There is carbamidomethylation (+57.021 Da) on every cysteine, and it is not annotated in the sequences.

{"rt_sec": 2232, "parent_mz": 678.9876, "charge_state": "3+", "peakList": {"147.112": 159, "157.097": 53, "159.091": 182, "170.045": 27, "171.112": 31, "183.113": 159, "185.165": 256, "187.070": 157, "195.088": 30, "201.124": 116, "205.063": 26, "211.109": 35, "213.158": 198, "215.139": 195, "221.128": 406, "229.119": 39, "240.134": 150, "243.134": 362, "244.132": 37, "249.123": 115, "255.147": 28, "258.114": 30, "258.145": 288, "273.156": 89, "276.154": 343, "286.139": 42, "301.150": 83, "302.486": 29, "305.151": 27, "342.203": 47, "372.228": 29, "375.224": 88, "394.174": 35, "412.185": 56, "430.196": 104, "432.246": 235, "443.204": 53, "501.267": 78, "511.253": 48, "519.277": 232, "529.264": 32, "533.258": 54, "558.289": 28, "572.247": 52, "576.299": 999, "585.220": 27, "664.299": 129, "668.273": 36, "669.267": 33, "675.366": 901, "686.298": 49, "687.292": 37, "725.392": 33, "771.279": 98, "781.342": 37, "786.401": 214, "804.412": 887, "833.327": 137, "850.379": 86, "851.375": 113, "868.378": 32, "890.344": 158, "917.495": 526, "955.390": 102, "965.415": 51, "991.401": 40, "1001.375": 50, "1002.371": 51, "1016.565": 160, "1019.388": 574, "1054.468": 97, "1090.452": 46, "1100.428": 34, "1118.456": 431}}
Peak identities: 147.112 = y1 +K | 276.154 = y2 +E | 375.224 = y3 +V | 432.246 = y4 +G | 519.277 = y5 +S | 576.299 = y6 +G | 675.366 = y7 +V | 804.412 = y8 +E | 917.495 = y9 +I | 1016.565 = y10 +V | 249.123 = b2 +TF | 443.204 = b4 +GH | 572.247 = b5 +E | 686.298 = b6 +N | 833.327 = b7 +M(ox) | 890.344 = b8 +G | 1019.388 = b9 +E | 1118.456 = b10 +V | 258.145 = y2-H2O | 501.267 = y5-H2O | 558.289 = y6-H2O | 786.401 = y8-H2O | 668.273 = b6-H2O | 669.267 = b6-NH3 | 955.390 = b9-CH4SO | 1001.375 = b9-H2O | 1002.371 = b9-NH3 | 221.128 = a2 | 991.401 = a9 | 157.097 = int VG | 185.165 = int VI-CO | 187.070 = int GE | 195.088 = int GH | 201.124 = int EV-CO | 205.063 = int M(ox)G | 211.109 = int EV-H2O | 213.158 = int VI | 215.139 = int IE-CO | 229.119 = int EV | 243.134 = int IE | 244.132 = int VGS | 286.139 = int GEV | 301.150 = int VGSG | 342.203 = int EVI
ID: TFGHENM(ox)GEVIEVGSGVEK
Chance of being right: 99%
Modified residues: oxidation on M7
Mass error: +2.2 ppm
Measured neutral mass: 2033.941 Da
Residues the ladder does not order: T1-F2, G3-H4

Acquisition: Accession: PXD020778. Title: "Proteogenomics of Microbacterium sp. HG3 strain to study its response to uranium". Taxonomy: Microbacterium sp. The sample: strain: HG3. Peptides were generated by digestion with trypsin. Measurements were performed with Q Exactive HF as the instrument.